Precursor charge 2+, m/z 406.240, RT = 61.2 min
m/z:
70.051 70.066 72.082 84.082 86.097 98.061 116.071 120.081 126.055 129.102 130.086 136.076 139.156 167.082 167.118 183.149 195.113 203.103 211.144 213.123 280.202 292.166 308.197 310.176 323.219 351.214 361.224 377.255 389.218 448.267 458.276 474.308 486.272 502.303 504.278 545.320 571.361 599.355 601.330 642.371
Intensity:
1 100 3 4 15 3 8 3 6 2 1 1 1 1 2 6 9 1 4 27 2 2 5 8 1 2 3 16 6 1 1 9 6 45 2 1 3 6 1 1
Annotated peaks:
y1 +P	116.07
y2 +P	213.12
y3 +P	310.18
y5 +PP	504.28
y6 +P	601.33
b2 +LP	211.14
b3 +P	308.20
b5 +PP	502.30
b6 +P	599.36
y1-H2O	98.06
y2-H2O	195.11
y3-H2O	292.17
y4-H2O	389.22
a2	183.15
a3	280.20
a5	474.31
a6	571.36
int PPPPP	486.27
immonium P	70.07
immonium L/I	86.10
Peptide candidates:
  LPPPPPPP	0.90
  IPPPPPPP	0.05
Mods: none; Chemical formula: C41H62N8O9; Calculated mass: 810.4640 Da; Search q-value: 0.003; Neutral mass: 810.465 Da; Cleavage: one end was not made by the enzyme; Residues whose order the peaks leave open: L1-P2

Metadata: The sample: extract: tryptic digest. Enzyme used for proteolysis: trypsin. MS/MS acquired on Q Exactive.